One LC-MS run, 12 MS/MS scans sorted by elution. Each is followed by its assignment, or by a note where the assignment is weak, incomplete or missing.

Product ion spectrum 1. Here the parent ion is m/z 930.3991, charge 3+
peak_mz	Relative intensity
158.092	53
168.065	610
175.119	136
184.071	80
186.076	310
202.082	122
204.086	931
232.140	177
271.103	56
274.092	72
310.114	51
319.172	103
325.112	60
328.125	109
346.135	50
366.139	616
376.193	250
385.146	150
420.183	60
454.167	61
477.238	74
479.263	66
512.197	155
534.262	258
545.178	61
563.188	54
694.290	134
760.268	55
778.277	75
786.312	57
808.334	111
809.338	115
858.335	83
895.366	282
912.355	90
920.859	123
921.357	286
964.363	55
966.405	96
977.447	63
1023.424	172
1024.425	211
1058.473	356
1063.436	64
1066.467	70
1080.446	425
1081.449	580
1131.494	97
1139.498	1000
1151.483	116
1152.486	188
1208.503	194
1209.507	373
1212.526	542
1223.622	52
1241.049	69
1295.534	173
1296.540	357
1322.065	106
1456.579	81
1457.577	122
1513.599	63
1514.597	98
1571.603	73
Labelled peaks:
- y1 +R, 175.119
- y2 +G, 232.140
- y3 +S, 319.172
- y4 +G, 376.193
- y5 +T, 477.238
- y6 +G, 534.262
- y7 +C(+57.02), 694.290
- y8 +N, 808.334
- y9 +S, 895.366
- y10 +A, 966.405
- y11 +G, 1023.424
- y12 +G, 1080.446
- y13 +A, 1151.483
- y14 +G, 1208.503
- y15 +S, 1295.534
- y1-NH3, 158.092
- b19-H2O²⁺, 809.338
- SGG-H2O internal, 184.071
- SGG internal, 202.082
- y11 M+1, 1024.425
- y12 M+1, 1081.449
- y13 M+1, 1152.486
- y14 M+1, 1209.507
- y15 M+1, 1296.540
Best hit: M(+15.99)AAAAVQGGRSGGSGGC(+57.02)SGAGGASNC(+57.02)GTGSGR selected as M+3
ID confidence: 90%

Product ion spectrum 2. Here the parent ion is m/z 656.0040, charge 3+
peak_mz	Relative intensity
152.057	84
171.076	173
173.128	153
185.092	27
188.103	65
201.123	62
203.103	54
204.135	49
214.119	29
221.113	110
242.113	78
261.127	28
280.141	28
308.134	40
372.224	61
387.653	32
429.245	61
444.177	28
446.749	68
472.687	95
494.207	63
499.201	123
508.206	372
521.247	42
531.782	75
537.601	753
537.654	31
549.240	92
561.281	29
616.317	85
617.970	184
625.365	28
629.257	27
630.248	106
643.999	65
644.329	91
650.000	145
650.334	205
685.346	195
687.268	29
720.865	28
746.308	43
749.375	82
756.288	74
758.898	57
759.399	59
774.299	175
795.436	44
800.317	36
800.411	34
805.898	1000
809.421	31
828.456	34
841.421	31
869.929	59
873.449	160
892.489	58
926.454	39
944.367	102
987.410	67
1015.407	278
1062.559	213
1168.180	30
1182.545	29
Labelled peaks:
- y2 +TT, 221.113
- y10²⁺, 521.247
- b2 +TV, 201.123
- b8, 828.456
- b10 +PH, 1062.559
- b10²⁺, 531.782
- b15²⁺, 758.898
- b16²⁺ +T, 809.421
- b17²⁺ +Q, 873.449
- y2-H2O, 203.103
- b16-H2O²⁺, 800.411
- a2, 173.128
- precursor-H2O³⁺, 650.000
- precursor-NH3³⁺, 650.334
- PHPTGA internal, 561.281
- b15²⁺ M+1, 759.399
Best hit: TVATTRPTPHPTGAQTQTT
ID confidence: 85%

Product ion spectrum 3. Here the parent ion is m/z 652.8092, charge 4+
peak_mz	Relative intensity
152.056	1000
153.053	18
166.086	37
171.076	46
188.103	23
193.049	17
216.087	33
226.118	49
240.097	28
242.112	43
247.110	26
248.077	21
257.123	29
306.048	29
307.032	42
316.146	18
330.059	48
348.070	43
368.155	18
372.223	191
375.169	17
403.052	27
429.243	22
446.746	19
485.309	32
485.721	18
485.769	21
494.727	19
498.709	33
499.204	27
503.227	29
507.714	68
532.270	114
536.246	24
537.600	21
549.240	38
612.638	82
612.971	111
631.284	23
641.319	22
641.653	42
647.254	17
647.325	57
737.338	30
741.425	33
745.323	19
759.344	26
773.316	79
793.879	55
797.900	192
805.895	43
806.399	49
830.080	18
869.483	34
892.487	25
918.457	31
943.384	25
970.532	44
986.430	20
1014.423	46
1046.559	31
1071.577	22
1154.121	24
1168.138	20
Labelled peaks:
- y4, 372.223
- y5 +G, 429.243
- y10, 892.487
- y10²⁺, 446.746
- y12 +PG, 1046.559
- y18²⁺, 797.900
- y18³⁺, 532.270
- y21²⁺ +P(+15.99)GA, 918.457
- y21³⁺, 612.638
- y22³⁺ +S, 641.653
- b8, 773.316
- b10 +P(+15.99)G, 943.384
- b11 +A, 1014.423
- b11²⁺, 507.714
- b11-H2O²⁺, 498.709
- b11-NH3²⁺, 499.204
- a8, 745.323
- a11, 986.430
- GPA internal, 226.118
- P(+15.99)GA internal, 242.112
- P(+15.99)GAP(+15.99)GH internal, 549.240
- y21³⁺ M+1, 612.971
Best hit: GDRGENGSP(+15.99)GAP(+15.99)GAP(+15.99)GHPGPP(+15.99)GPVGPAGK
ID confidence: 30%

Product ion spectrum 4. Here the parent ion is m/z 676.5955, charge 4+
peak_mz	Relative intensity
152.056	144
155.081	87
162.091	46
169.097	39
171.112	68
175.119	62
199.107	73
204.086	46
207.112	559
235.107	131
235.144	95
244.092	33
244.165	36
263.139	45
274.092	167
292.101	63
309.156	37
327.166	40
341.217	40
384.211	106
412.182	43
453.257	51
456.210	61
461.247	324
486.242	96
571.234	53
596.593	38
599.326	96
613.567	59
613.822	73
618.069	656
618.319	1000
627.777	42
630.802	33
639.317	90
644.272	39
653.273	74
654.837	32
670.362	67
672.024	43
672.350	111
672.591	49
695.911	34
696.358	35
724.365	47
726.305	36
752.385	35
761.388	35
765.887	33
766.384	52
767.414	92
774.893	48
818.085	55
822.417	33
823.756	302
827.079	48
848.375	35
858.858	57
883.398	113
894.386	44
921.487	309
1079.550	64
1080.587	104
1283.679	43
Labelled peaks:
- y1 +R, 175.119
- y4 +SHS, 486.242
- y5 +L, 599.326
- y6 +A, 670.362
- y7 +P, 767.414
- y7²⁺, 384.211
- y9 +PG, 921.487
- y9²⁺, 461.247
- y11 +GT, 1079.550
- y19³⁺, 672.024
- y23³⁺, 823.756
- y23⁴⁺, 618.069
- y24⁴⁺ +F, 654.837
- b2 +SF, 235.107
- a2, 207.112
- PTQ-H2O internal, 309.156
- PTQ internal, 327.166
- PTQE internal, 456.210
- y23⁴⁺ M+1, 618.319
Best hit: SFPTQEPRPQTQNLGTPGPALSHSR
ID confidence: 90%

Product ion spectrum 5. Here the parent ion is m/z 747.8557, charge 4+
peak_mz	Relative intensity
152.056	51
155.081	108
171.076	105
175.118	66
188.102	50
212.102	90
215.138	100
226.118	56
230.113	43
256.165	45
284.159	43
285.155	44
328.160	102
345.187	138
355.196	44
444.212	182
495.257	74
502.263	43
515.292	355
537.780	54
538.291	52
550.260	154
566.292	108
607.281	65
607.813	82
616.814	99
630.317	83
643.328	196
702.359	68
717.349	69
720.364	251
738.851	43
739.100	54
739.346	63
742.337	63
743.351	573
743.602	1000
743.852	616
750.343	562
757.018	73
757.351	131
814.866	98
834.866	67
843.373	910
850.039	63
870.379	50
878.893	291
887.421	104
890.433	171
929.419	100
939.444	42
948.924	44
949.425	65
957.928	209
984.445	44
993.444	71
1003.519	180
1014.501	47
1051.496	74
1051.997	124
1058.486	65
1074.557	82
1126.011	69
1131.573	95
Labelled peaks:
- y1 +R, 175.118
- y3 +P(+15.99)G, 345.187
- y5 +GL, 515.292
- y6 +D, 630.317
- y7 +S, 717.349
- y9 +P(+15.99)G, 887.421
- y9²⁺, 444.212
- y11 +GN, 1058.486
- y15²⁺, 750.343
- y16²⁺ +E, 814.866
- y17²⁺ +G, 843.373
- y18²⁺ +A, 878.893
- y19²⁺ +T, 929.419
- y20²⁺ +G, 957.928
- y21²⁺ +A, 993.444
- y24³⁺ +P(+15.99)GL, 757.018
- b2 +GP, 155.081
- b6, 550.260
- b7 +G, 607.281
- b8 +L, 720.364
- b10 +P(+15.99)G, 890.433
- b11 +L, 1003.519
- b12 +A, 1074.557
- b13 +G, 1131.573
- b23²⁺, 1051.496
- y3-NH3, 328.160
- y8-NH3, 757.351
- y17-NH3²⁺, 834.866
- y20-H2O²⁺, 948.924
- y24-H2O²⁺, 1126.011
- b8-H2O, 702.359
- precursor-H2O⁴⁺, 743.351
- precursor-NH3⁴⁺, 743.602
- P(+15.99)G internal, 171.076
- AGT-H2O internal, 212.102
- PQ internal, 226.118
- AGT internal, 230.113
- GLP(+15.99) internal, 284.159
- P(+15.99)GLA internal, 355.196
- P(+15.99)GPQGL internal, 566.292
- precursor-NH3⁴⁺ M+1, 743.852
- y20-H2O²⁺ M+1, 949.425
- b23²⁺ M+1, 1051.997
Best hit: GPP(+15.99)GPQGLP(+15.99)GLAGTAGEP(+15.99)GRDGNP(+15.99)GSDGLP(+15.99)GR
ID confidence: 60%

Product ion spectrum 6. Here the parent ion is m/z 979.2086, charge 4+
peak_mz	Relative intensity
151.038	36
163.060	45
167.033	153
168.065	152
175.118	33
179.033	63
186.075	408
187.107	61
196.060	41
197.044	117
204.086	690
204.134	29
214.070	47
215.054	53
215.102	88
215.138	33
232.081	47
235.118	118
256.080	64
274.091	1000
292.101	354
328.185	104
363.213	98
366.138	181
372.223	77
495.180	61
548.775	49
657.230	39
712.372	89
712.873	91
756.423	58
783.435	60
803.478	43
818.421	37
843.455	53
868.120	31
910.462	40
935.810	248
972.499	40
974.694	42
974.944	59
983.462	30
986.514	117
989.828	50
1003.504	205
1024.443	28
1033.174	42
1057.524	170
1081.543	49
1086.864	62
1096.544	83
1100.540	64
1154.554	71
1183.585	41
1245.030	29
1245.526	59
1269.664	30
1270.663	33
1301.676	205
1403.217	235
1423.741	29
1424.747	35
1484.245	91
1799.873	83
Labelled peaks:
- y2 +GK, 204.134
- y4 +PA, 372.223
- y8, 756.423
- y9 +S, 843.455
- y10 +E, 972.499
- y13 +PSL, 1269.664
- y15 +PG, 1423.741
- y15²⁺, 712.372
- b8, 983.462
- b9 +I, 1096.544
- b9²⁺, 548.775
- b22²⁺, 1245.030
- y2-NH3, 187.107
- y15²⁺ M+1, 712.873
- b22²⁺ M+1, 1245.526
- y13 M+1, 1270.663
- y15 M+1, 1424.747
Best hit: KTHLC(+57.02)DVEIP(+15.99)GQGPMC(+57.02)ESNSTMPGPSLESPVSTPAGK selected as M+2
ID confidence: 60%
Also possible: KTHLC(+57.02)DVEIPGQGPMC(+57.02)ESNSTM(+15.99)PGPSLESPVSTPAGK selected as M+2 15%; KTHLC(+57.02)DVEIPGQGPM(+15.99)C(+57.02)ESNSTMPGPSLESPVSTPAGK selected as M+2 10%
The doubt is over which residue is modified.

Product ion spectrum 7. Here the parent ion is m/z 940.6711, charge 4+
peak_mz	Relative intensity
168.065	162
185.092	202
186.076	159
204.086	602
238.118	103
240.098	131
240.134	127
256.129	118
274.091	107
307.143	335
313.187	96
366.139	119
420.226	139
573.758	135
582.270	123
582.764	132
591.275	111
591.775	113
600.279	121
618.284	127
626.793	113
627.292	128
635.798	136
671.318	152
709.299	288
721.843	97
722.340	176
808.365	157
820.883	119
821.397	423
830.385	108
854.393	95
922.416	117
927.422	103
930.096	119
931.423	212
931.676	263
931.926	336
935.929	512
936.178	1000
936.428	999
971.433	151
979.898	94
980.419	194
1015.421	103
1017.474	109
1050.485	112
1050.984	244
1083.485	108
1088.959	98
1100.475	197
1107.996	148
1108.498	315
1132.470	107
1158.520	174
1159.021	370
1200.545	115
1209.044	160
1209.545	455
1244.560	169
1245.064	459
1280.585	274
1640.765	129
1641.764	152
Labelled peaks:
- y17²⁺, 979.898
- y18²⁺ +A, 1015.421
- y19²⁺ +F, 1088.959
- y20²⁺ +S, 1132.470
- y27³⁺, 980.419
- b6, 722.340
- b7 +V, 821.397
- y15-NH3²⁺, 830.385
- y20-H3PO4²⁺, 1083.485
- b18-H3PO4²⁺, 935.929
- precursor-H2O⁴⁺, 936.178
- precursor-NH3⁴⁺, 936.428
- PAS-H2O internal, 238.118
- PAS internal, 256.129
Best hit: KYSDVEVPASVTGYSFAS(+79.97)DGDSGTC(+57.02)SPLRHSFQK
ID confidence: 25%
Also possible: KYSDVEVPASVTGYSFASDGDSGTC(+57.02)S(+79.97)PLRHSFQK 10%; KYSDVEVPASVTGYSFASDGDSGTC(+57.02)SPLRHS(+79.97)FQK 10%; KYSDVEVPASVTGYSFASDGDS(+79.97)GTC(+57.02)SPLRHSFQK 10%
The doubt is over which residue is modified.

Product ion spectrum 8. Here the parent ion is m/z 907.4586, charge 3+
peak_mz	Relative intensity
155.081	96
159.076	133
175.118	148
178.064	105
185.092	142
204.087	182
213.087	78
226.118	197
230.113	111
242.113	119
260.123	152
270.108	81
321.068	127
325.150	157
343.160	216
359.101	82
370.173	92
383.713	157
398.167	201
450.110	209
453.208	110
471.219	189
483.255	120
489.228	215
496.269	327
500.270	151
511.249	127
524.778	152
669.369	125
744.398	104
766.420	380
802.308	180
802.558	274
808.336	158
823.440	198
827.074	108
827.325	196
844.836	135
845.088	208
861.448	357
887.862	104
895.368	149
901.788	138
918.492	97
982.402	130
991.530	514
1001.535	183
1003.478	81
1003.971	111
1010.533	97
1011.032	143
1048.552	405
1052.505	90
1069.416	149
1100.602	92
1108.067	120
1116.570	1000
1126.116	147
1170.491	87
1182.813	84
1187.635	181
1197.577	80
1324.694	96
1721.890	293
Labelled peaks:
- y1 +R, 175.118
- y6, 744.398
- y9 +SAV, 1001.535
- y10 +V, 1100.602
- y11 +S, 1187.635
- y12 +H, 1324.694
- y16, 1721.890
- y16²⁺, 861.448
- y19²⁺ +GQI, 1010.533
- y21²⁺ +PN(+0.98), 1116.570
- b2 +TG, 159.076
- b3 +T, 260.123
- b5 +TQ, 489.228
- b3-H2O, 242.113
- b4-H2O, 343.160
- b5-H2O, 471.219
- precursor-NH3³⁺, 901.788
- PN(+0.98)G internal, 270.108
- QPN(+0.98)G internal, 398.167
- PN(+0.98)GQI internal, 511.249
- y19²⁺ M+1, 1011.032
Best hit: TGTTQPN(+0.98)GQIPQATHSVSAVLQEAQR
ID confidence: 90%

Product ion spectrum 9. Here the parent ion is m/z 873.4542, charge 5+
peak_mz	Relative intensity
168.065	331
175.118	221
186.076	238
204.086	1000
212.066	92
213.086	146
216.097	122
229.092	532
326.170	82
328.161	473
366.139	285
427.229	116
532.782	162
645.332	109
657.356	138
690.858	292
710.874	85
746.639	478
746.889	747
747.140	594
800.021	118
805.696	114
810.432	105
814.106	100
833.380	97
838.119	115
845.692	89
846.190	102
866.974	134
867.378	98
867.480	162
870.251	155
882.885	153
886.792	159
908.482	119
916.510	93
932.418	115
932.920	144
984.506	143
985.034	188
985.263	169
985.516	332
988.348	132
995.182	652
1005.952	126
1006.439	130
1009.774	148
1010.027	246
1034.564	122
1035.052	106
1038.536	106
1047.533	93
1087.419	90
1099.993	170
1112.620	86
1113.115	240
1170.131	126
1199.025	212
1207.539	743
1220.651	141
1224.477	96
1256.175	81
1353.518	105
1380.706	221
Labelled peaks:
- y1 +R, 175.118
- y9²⁺, 532.782
- y14²⁺, 810.432
- y15²⁺ +I, 866.974
- y16²⁺ +V, 916.510
- y17²⁺ +H, 985.034
- y18²⁺ +V, 1034.564
- y20²⁺ +GV, 1112.620
- y21²⁺ +N(+0.98), 1170.131
- y22²⁺ +T, 1220.651
- y22³⁺, 814.106
- y23²⁺ +A, 1256.175
- y24³⁺ +M(+15.99), 886.792
- y27³⁺ +PDI, 995.182
- b2 +NN, 229.092
- b3 +V, 328.161
- b4 +V, 427.229
- b9, 984.506
- b13, 1380.706
- b13²⁺, 690.858
- y9-NH3, 1047.533
- b2-NH3, 212.066
- EPV internal, 326.170
- y15²⁺ M+1, 867.480
Best hit: NNVVSVNKEPVAEPDIM(+15.99)ATN(+0.98)GVVHVITNVLQPPANRPQER
ID confidence: 50%
Also possible: NNVVSVNKEPVAEP(+15.99)DIMATN(+0.98)GVVHVITNVLQPPANRPQER 35%
The doubt is over which residue is modified.

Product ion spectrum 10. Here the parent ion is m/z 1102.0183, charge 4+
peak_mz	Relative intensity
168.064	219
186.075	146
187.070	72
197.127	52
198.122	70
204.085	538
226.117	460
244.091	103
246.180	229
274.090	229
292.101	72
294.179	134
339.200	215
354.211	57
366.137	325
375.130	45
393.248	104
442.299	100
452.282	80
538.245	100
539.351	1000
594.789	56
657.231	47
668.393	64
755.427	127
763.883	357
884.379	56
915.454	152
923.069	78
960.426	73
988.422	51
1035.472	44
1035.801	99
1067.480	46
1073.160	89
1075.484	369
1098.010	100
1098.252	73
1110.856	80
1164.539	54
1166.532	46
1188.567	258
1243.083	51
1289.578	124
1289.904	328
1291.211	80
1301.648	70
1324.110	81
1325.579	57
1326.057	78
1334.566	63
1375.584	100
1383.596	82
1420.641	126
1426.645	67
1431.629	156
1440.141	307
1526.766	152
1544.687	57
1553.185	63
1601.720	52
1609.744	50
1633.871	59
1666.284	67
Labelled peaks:
- y2 +VK, 246.180
- y4 +PV, 442.299
- y5 +P, 539.351
- y6 +E, 668.393
- y7 +S, 755.427
- y8 +C(+57.02), 915.454
- y9 +C(+57.02), 1075.484
- y9²⁺, 538.245
- y10 +I, 1188.567
- y10²⁺, 594.789
- y11 +I, 1301.648
- y13 +PQ, 1526.766
- y13²⁺, 763.883
- b2 +QD, 244.091
- b3 +M, 375.130
- b25²⁺, 1383.596
- b26²⁺ +L, 1440.141
- b26³⁺, 960.426
- b28³⁺ +PQ, 1035.472
- b29³⁺ +I, 1073.160
- b30³⁺ +I, 1110.856
- b26-NH3²⁺, 1431.629
- GE internal, 187.070
- PV internal, 197.127
- PQ-CO internal, 198.122
- PQ internal, 226.117
- PPV internal, 294.179
- LPQ internal, 339.200
- PQK internal, 354.211
- PPVV internal, 393.248
- LPQI internal, 452.282
- b28³⁺ M+1, 1035.801
Best hit: QDMGEEAEEEPQKVN(+0.98)GEVSHVDIDVLPQIIC(+57.02)C(+57.02)SEPPVVK
ID confidence: 85%

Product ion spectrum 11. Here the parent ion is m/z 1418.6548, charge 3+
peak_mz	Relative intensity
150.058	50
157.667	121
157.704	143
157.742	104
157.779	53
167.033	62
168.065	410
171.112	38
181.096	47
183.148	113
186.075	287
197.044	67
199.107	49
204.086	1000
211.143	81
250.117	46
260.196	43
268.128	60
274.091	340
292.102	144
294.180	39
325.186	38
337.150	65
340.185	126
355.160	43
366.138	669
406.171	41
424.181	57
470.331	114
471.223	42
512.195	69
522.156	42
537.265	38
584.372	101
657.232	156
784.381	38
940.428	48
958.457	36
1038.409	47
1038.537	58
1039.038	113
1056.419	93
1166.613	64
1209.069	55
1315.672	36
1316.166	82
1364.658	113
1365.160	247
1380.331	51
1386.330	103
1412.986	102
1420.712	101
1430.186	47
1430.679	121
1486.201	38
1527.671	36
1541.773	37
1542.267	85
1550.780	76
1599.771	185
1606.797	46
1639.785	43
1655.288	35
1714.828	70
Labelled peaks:
- y2 +LK, 260.196
- y4 +PL, 470.331
- y5 +N, 584.372
- y11, 1166.613
- y19²⁺, 1038.537
- y22²⁺ +SSS(+79.97), 1209.069
- y25²⁺ +PTL, 1364.658
- y26²⁺ +M, 1430.186
- y29²⁺ +PIE, 1599.771
- b10, 1056.419
- y25-H3PO4²⁺, 1315.672
- y27-NH3²⁺, 1486.201
- y29-H3PO4²⁺, 1550.780
- y30-NH3²⁺, 1655.288
- b5-H2O, 522.156
- b10-H3PO4, 958.457
- b10-H2O, 1038.409
- precursor-NH3³⁺, 1412.986
- y19²⁺ M+1, 1039.038
- y25-H3PO4²⁺ M+1, 1316.166
- y25²⁺ M+1, 1365.160
- y26²⁺ M+1, 1430.679
Best hit: SSS(+79.97)PTSSLTQPIEMPTLSSS(+79.97)PTEERPTVGPGQQDNPLLK
ID confidence: 20%
Also possible: S(+79.97)SSPTSSLTQPIEMPTLSSS(+79.97)PTEERPTVGPGQQDNPLLK 5%; SS(+79.97)SPTSSLTQPIEMPTLSSS(+79.97)PTEERPTVGPGQQDNPLLK 5%; SSS(+79.97)PTSSLTQPIEMPTLS(+79.97)SSPTEERPTVGPGQQDNPLLK 5%
The doubt is over which residue is modified.

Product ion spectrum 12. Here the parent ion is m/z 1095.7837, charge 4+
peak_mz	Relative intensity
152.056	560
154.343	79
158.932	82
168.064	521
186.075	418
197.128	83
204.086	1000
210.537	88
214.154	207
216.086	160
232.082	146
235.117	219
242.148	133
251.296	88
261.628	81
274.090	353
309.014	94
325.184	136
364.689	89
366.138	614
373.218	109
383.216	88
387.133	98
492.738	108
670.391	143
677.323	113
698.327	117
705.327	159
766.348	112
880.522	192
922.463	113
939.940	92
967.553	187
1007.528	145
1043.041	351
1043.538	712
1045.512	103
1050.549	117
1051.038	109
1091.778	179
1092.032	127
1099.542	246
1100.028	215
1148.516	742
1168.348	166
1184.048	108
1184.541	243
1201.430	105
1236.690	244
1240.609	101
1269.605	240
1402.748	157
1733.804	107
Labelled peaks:
- y3 +PTR, 373.218
- y6 +PLS, 670.391
- y8 +PL, 880.522
- y9 +S, 967.553
- y12 +PTA, 1236.690
- y21²⁺, 1148.516
- y22²⁺ +A, 1184.048
- y23²⁺ +L, 1240.609
- y35³⁺, 1269.605
- b2 +QL, 242.148
- b16²⁺, 922.463
- b18²⁺ +GL, 1007.528
- b19²⁺ +A, 1043.041
- y14-H3PO4, 1402.748
- y21-H3PO4²⁺, 1099.542
- b3-H2O, 325.184
- a2, 214.154
- C(+57.02)PE internal, 387.133
- PHNVQE internal, 705.327
- b19²⁺ M+1, 1043.538
- y22²⁺ M+1, 1184.541
Best hit: QLTAC(+57.02)PELPHNVQEILGLAPPAEPHS(+79.97)PS(+79.97)PTASPLPLSPTR
ID confidence: 80%

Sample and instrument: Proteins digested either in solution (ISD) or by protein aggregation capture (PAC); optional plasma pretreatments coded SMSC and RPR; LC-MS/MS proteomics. Enzyme: trypsin. Fragmentation mode: HCD.